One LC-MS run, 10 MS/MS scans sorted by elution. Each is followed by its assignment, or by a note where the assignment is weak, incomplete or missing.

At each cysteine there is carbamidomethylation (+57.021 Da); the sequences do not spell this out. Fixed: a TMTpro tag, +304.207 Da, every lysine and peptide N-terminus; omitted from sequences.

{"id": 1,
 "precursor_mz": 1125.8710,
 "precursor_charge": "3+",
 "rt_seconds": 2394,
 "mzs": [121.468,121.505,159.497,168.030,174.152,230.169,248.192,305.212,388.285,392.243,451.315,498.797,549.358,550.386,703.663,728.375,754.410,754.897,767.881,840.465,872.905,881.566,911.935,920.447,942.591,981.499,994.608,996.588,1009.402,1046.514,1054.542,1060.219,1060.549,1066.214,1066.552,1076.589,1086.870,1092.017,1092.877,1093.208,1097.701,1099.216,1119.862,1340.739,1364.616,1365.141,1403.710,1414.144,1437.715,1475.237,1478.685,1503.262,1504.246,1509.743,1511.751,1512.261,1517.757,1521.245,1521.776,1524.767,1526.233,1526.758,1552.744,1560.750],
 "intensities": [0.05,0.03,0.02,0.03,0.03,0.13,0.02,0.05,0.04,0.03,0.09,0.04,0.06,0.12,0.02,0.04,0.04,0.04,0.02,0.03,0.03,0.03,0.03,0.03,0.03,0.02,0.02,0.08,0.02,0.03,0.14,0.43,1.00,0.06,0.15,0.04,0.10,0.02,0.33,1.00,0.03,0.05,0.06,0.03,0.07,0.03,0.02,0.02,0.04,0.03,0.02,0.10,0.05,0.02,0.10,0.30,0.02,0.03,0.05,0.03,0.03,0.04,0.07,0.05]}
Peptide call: SGKN(+0.98)S(+79.97)QEDSEDS(+79.97)EDKDVK at M+1 70%; or none of these 30%
Marked peaks:
* 305.21 = intact tag
* 392.24 = b1
* 451.32 = y1
* 498.80 = b4 2+
* 549.36 = y4 2+
* 550.39 = y2
* 754.90 = y7 2+
* 881.57 = b3
* 911.94 = y10-NH3 2+
* 920.45 = y10 2+
* 996.59 = b4
* 1092.88 = precursor-H3PO4 3+
* 1093.21 = precursor-H3PO4 3+ isotope
* 1097.70 = y4
* 1119.86 = precursor-NH3 3+
* 1437.72 = b8-H3PO4
* 1524.77 = b9-H3PO4

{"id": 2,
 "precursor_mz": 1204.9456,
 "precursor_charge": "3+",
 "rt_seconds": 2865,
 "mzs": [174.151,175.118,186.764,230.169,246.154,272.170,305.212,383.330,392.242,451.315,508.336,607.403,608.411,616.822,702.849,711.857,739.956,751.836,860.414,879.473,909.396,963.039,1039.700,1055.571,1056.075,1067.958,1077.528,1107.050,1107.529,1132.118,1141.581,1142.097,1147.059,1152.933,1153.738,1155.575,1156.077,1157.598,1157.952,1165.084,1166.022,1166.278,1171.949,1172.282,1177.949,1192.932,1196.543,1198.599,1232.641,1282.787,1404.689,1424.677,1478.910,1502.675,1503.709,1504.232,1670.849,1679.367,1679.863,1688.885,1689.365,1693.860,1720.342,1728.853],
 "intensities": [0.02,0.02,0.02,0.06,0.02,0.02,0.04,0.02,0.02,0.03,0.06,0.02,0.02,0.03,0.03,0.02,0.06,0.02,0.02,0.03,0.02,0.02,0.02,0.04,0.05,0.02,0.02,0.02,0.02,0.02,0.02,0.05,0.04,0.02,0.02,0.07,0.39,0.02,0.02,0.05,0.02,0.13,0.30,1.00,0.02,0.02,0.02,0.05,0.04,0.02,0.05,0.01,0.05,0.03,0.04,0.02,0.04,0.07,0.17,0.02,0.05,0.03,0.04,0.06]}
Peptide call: STVTGERQS(+79.97)GDGQ(+0.98)ESTEPVENKVGK 55%; or STVTGERQS(+79.97)GDGQESTEPVENKVGK at M+1 30%; or none of these 15%
The 1 Da shift has two readings: isotope or deamidation.
Marked peaks (best match):
* 305.21 = intact tag
* 392.24 = b1
* 451.32 = y1
* 508.34 = y2
* 607.40 = y3
* 616.82 = b9-H3PO4 2+
* 702.85 = b11-H3PO4 2+
* 739.96 = y8 2+
* 751.84 = b11 2+
* 860.41 = b14-H3PO4 2+
* 879.47 = b6
* 909.40 = b14 2+
* 963.04 = y12 2+
* 1039.70 = y4
* 1056.08 = y14 2+
* 1067.96 = b17 2+
* 1142.10 = y16 2+
* 1153.74 = y5
* 1166.02 = b19 2+
* 1172.28 = precursor-H3PO4 3+
* 1232.64 = b9-H3PO4
* 1282.79 = y6
* 1404.69 = b11-H3PO4
* 1478.91 = y8
* 1502.68 = b11
* 1503.71 = b22 2+
* 1504.23 = b23-H3PO4 2+

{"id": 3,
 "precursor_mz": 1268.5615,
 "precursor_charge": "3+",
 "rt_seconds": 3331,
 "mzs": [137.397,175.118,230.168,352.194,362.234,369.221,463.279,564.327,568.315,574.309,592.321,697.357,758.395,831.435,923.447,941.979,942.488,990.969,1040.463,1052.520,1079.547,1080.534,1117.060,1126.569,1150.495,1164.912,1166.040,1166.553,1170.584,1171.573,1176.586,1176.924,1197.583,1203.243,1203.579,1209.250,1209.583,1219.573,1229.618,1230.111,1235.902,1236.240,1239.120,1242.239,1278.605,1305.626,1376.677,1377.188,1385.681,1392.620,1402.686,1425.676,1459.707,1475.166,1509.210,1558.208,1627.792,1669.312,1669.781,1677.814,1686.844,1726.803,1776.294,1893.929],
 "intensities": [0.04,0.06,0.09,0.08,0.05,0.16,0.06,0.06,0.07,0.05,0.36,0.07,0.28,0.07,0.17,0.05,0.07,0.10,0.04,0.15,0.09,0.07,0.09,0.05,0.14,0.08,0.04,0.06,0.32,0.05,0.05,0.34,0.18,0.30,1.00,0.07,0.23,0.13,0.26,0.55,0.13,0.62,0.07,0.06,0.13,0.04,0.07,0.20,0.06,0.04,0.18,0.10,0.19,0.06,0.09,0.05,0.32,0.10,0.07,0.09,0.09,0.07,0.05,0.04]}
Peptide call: GTEPS(+79.97)PGGT(+79.97)PQPSRPVS(+79.97)PAGPPEGVPEEAQPPR 75%; or GTEPS(+79.97)PGGT(+79.97)PQPS(+79.97)RPVSPAGPPEGVPEEAQPPR 25%
The site of the modification is ambiguous.
Marked peaks (best match):
* 175.12 = y1
* 352.19 = y3-NH3
* 362.23 = b1
* 369.22 = y3
* 463.28 = b2
* 564.33 = a3
* 568.32 = y5
* 574.31 = b3-H2O
* 592.32 = b3
* 697.36 = y6
* 758.40 = b5-H3PO4
* 923.45 = y8
* 1079.55 = y10
* 1117.06 = y22-H3PO4 2+
* 1150.50 = b9-H3PO4
* 1166.04 = y22 2+
* 1229.62 = y24-H3PO4 2+
* 1230.11 = y24-H3PO4 2+ isotope
* 1235.90 = precursor-H3PO4 3+
* 1278.61 = y24 2+
* 1305.63 = y12
* 1402.69 = y13
* 1425.68 = y28-H3PO4 2+
* 1459.71 = y14
* 1627.79 = y16

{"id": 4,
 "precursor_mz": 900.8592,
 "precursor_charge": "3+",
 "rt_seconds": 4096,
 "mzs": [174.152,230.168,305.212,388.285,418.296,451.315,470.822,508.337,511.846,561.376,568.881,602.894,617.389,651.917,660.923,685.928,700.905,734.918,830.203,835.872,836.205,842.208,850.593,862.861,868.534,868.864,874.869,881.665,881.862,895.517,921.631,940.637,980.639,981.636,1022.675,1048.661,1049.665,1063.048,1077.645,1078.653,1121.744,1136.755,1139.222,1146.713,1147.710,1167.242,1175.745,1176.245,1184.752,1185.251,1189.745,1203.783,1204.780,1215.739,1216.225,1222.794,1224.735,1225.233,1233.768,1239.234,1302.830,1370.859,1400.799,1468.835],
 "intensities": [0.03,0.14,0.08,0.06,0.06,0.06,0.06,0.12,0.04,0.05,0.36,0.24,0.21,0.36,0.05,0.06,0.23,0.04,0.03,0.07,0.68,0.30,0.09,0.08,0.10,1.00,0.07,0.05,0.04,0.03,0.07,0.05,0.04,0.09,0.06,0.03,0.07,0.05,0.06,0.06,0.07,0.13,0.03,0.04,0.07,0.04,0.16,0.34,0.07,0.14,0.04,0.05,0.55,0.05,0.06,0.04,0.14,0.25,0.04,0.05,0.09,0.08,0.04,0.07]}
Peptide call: IKTLGTGS(+79.97)FGRVMLVK at M+1 35%; or IKTLGT(+79.97)GSFGRVMLVK at M+1 20%; or none of these 45%
The site of the modification is ambiguous.
Marked peaks (best match):
* 305.21 = intact tag
* 418.30 = b1
* 451.32 = y1
* 561.38 = b5 2+
* 602.89 = b6-H2O 2+
* 850.59 = b2
* 1049.67 = y6
* 1121.74 = b5
* 1204.78 = b6-H2O
* 1222.79 = b6

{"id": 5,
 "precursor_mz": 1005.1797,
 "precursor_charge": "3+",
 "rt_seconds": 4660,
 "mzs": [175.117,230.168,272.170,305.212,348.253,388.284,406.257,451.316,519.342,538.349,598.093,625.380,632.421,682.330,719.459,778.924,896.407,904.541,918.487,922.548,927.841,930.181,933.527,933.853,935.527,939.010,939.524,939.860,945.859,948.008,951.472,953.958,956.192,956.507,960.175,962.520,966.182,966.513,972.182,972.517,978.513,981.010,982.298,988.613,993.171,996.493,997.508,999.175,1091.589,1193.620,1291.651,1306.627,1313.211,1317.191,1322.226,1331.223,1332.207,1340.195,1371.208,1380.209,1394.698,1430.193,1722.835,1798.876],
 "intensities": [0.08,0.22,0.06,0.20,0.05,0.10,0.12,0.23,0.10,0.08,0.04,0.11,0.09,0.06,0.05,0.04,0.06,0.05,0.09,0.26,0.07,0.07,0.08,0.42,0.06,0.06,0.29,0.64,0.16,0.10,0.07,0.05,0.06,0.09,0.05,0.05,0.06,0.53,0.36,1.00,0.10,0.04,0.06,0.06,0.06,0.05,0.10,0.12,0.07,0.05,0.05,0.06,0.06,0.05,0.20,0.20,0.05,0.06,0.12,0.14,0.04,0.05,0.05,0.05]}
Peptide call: TLLSESS(+79.97)SQSSKS(+79.97)PSLSSK at M+1 20%; or TLLSESSS(+79.97)QSSKS(+79.97)PSLSSK at M+1 20%; or TLLSESSSQS(+79.97)SKS(+79.97)PSLSSK at M+1 15%; or TLLSESSSQSS(+79.97)KS(+79.97)PSLSSK at M+1 10%; or none of these 35%
The site of the modification is ambiguous.
Marked peaks (best match):
* 305.21 = intact tag
* 406.26 = b1
* 451.32 = y1
* 519.34 = b2
* 538.35 = y2
* 625.38 = y3
* 632.42 = b3
* 719.46 = b4
* 904.54 = y6-H2O
* 922.55 = y6
* 935.53 = b6
* 972.18 = precursor-H3PO4 3+
* 972.52 = precursor-H3PO4 3+ isotope
* 999.18 = precursor-NH3 3+
* 1091.59 = b8-H3PO4

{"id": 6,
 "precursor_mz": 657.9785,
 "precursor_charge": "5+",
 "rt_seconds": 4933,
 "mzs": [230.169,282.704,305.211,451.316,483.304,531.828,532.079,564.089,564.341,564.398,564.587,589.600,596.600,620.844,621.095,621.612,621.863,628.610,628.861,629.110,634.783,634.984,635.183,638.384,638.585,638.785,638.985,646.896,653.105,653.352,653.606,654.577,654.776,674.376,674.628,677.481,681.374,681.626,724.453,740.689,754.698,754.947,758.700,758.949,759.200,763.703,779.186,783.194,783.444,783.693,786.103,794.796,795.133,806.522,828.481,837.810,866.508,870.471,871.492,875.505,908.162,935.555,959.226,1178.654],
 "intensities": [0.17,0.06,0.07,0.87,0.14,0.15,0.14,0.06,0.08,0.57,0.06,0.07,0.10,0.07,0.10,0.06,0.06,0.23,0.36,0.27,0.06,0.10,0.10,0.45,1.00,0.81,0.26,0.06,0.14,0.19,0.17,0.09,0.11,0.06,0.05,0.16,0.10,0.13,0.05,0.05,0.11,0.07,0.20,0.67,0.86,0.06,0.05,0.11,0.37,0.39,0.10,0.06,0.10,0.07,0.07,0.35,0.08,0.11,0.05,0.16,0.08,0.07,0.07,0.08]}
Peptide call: NLGTHLSRVRSLDLDDWPVELIK at M+1 45%; or N(+0.98)LGTHLSRVRSLDLDDWPVELIK 5%; or none of these 50%
The 1 Da shift has two readings: isotope or deamidation.
Marked peaks (best match):
* 282.70 = y2 2+
* 305.21 = intact tag
* 451.32 = y1
* 564.40 = y2
* 677.48 = y3
* 806.52 = y4

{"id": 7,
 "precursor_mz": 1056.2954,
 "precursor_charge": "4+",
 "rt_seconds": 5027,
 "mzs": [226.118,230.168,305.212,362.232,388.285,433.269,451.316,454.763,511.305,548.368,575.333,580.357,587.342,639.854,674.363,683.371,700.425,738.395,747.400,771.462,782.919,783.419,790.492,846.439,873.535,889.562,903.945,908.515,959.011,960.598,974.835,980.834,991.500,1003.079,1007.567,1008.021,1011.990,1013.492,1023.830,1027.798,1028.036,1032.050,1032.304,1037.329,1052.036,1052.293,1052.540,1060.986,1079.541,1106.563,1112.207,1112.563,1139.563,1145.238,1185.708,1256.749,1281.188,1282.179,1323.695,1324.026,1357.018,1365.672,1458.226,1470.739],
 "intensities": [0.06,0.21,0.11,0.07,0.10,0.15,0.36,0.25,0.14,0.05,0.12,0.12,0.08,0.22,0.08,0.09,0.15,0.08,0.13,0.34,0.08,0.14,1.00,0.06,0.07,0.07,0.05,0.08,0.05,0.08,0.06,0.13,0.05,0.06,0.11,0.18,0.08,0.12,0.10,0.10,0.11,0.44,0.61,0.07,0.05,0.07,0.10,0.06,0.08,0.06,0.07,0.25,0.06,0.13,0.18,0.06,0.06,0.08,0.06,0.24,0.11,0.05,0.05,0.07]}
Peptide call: GAPGLAHLQESQAGS(+79.97)DTDVEEGKAPQAVPLEK 60%; or GAPGLAHLQESQAGSDT(+79.97)DVEEGKAPQAVPLEK 35%
The site of the modification is ambiguous.
Marked peaks (best match):
* 226.12 = internal PQ
* 305.21 = intact tag
* 362.23 = b1
* 433.27 = b2
* 451.32 = y1
* 454.76 = b7 2+
* 511.31 = b8 2+
* 575.33 = b9 2+
* 580.36 = y2
* 587.34 = b4
* 639.85 = b10 2+
* 674.36 = b11-H2O 2+
* 683.37 = b11 2+
* 700.43 = b5
* 738.40 = b12-H2O 2+
* 747.40 = b12 2+
* 771.46 = b6
* 782.92 = b13 2+
* 783.42 = b13 2+ isotope
* 790.49 = y4
* 873.54 = y11 2+
* 889.56 = y5
* 908.52 = b7
* 960.60 = y6
* 1052.04 = precursor-NH3 4+
* 1052.29 = precursor-NH3 4+ isotope
* 1052.54 = precursor-NH3 4+ 2nd isotope
* 1185.71 = y8
* 1256.75 = y9

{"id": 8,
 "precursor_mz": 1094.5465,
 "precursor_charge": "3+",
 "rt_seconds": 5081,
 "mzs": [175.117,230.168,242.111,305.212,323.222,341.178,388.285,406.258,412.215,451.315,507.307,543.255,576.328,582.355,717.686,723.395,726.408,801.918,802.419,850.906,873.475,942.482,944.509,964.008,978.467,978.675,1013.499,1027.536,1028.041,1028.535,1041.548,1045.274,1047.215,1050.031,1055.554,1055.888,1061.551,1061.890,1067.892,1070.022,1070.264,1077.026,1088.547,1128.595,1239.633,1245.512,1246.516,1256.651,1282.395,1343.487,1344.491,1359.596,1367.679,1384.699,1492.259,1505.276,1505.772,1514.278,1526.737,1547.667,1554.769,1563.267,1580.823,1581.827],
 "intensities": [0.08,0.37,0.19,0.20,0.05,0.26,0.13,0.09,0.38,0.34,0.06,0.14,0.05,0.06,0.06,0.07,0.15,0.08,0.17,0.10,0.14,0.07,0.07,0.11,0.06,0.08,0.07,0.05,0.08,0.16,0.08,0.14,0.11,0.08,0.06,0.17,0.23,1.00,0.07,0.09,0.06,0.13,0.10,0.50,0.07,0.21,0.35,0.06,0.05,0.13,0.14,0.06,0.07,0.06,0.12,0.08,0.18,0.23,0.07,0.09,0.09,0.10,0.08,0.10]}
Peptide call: TTS(+79.97)FAESCKPVQQPSAFGSMK at M+1 75%; or TTSFAES(+79.97)CKPVQQPSAFGSMK at M+1 20%
The site of the modification is ambiguous.
Marked peaks (best match):
* 305.21 = intact tag
* 406.26 = b1
* 451.32 = y1
* 507.31 = b2
* 576.33 = b3-H3PO4
* 582.36 = y2
* 723.40 = b4-H3PO4
* 726.41 = y4
* 801.92 = b9-H3PO4 2+
* 802.42 = b9-H3PO4 2+ isotope
* 850.91 = b9 2+
* 873.48 = y5
* 944.51 = y6
* 964.01 = b12-H3PO4 2+
* 1028.04 = b13-H3PO4 2+
* 1028.54 = b13-H3PO4 2+ isotope
* 1061.55 = precursor-H3PO4 3+
* 1061.89 = precursor-H3PO4 3+ isotope
* 1077.03 = b13 2+
* 1088.55 = precursor-NH3 3+
* 1128.60 = y8
* 1239.63 = y9-NH3
* 1256.65 = y9
* 1367.68 = y10-NH3
* 1384.70 = y10
* 1580.82 = y12
* 1581.83 = y12 isotope

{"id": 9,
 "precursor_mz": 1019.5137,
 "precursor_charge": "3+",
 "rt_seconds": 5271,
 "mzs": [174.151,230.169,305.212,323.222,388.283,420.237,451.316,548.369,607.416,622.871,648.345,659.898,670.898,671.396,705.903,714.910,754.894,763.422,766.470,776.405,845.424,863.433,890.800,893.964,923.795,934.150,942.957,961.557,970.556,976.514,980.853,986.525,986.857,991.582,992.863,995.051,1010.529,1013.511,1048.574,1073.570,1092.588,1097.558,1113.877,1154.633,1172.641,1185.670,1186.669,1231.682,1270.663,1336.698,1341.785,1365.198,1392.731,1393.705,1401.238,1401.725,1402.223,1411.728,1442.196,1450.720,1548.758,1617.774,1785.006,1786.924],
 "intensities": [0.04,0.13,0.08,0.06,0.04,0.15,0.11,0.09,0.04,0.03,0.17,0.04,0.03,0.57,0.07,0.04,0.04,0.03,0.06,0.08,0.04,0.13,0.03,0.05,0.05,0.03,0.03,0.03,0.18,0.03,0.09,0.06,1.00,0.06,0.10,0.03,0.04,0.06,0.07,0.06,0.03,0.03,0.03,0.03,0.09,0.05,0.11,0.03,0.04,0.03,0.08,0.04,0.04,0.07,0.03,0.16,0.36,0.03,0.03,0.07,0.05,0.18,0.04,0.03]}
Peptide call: DLDQSPLVSSSDS(+79.97)PPRPQPAFK 99%
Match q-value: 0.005
Marked peaks:
* 305.21 = intact tag
* 420.24 = b1
* 451.32 = y1
* 622.87 = y8 2+
* 648.35 = b3
* 671.40 = y9 2+
* 705.90 = y10-H3PO4 2+
* 754.89 = y10 2+
* 763.42 = y11-H3PO4 2+
* 766.47 = y4
* 776.41 = b4
* 845.42 = b5-H2O
* 863.43 = b5
* 893.96 = y14-H3PO4 2+
* 942.96 = y14 2+
* 986.86 = precursor-H3PO4 3+
* 991.58 = y6
* 1013.51 = precursor-H2O 3+
* 1048.57 = y17-H3PO4 2+
* 1073.57 = b7
* 1097.56 = y17 2+
* 1154.63 = b8-H2O
* 1172.64 = b8
* 1341.79 = y9
* 1548.76 = b12
* 1617.77 = b13-H3PO4
* 1786.92 = y14-H3PO4

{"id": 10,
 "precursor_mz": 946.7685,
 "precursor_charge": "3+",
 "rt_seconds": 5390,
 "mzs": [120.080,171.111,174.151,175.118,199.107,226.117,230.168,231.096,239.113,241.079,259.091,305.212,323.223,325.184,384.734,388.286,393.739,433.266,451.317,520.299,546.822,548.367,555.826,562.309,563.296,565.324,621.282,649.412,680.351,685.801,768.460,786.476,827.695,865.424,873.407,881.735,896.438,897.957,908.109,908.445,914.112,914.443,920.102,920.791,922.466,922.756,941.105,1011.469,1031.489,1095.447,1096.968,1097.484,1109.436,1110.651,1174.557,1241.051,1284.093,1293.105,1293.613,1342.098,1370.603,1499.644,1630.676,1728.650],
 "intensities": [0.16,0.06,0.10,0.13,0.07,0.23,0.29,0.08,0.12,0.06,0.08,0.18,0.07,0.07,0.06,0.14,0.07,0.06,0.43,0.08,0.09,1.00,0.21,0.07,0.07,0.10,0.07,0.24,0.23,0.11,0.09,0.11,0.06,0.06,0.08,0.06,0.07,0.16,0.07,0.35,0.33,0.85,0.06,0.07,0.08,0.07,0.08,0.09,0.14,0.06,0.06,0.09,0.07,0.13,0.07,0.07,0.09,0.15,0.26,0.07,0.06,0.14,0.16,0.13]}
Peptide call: PYDFS(+79.97)DTEEEMPQVHTPK 95%
Marked peaks:
* 120.08 = F immonium
* 171.11 = internal TP-CO
* 199.11 = internal TP
* 226.12 = internal PQ
* 231.10 = internal TE
* 239.11 = internal HT
* 241.08 = internal EE-H2O
* 259.09 = internal EE
* 305.21 = intact tag
* 325.18 = internal PQV
* 384.73 = y4-H2O 2+
* 393.74 = y4 2+
* 451.32 = y1
* 546.82 = y7-H2O 2+
* 548.37 = y2
* 555.83 = y7 2+
* 565.32 = b2
* 649.41 = y3
* 680.35 = b3
* 768.46 = y4-H2O
* 786.48 = y4
* 865.42 = y12 2+
* 896.44 = b5-H3PO4
* 914.11 = precursor-H3PO4 3+
* 914.44 = y13-NH3 2+
* 1011.47 = b6-H3PO4
* 1095.45 = b15 2+
* 1109.44 = b6
* 1110.65 = y7
* 1370.60 = b9-H3PO4
* 1499.64 = b10-H3PO4
* 1630.68 = b11-H3PO4
* 1728.65 = b11

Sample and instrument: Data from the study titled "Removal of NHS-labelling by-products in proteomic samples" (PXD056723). Organisms in this study: Homo sapiens and Bos taurus. The sample: strain: Expi293; material: cell line tryptic peptides; treatment: pooled quench conditions; extract: phosphopeptide enriched (Zr IMAC); pooled channels: Tris, hydroxylamine, methylamine quench. Proteins were cut into peptides with trypsin. Instrument: Orbitrap Ascend (fragmentation by HCD).